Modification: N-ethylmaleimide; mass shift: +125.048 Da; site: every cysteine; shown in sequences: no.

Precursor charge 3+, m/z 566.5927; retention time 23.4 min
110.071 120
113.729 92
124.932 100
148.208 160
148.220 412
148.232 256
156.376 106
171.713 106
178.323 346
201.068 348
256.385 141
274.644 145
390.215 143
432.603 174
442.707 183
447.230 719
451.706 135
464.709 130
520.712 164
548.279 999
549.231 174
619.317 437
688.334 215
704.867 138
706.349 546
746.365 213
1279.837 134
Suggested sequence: QLHGGPSSCSATGTNR (probable, 90%)
Mods: only the fixed ones
Formula: C67H108N24O26S
Calculated mass: 1696.7587 Da
Mass error: -1.4 ppm
Intensity explained: 50%
Protein: Protease 1 (P15636)
Residues: 413-428
Species: Achromobacter lyticus
Measured neutral mass: 1696.756 Da
Peptide ends: one end was not made by the enzyme
Stretches of unproven order: Q1-C9, G13-R16
Assigned peaks:
ion	m/z
y4	447.230
y5	548.279
y5^2	274.644
y6	619.317
y7	706.349
y7-H2O	688.334
b8-H2O	746.365
H immonium	110.071

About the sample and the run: Species in the dataset: Yarrowia lipolytica and Rhodotorula toruloides. Experimental condition: strain: IFO0880; material: cells; method: label-free data-dependent acquisition, Orbitrap Fusion Lumos. Cleavage enzyme: trypsin. Frag. method: HCD.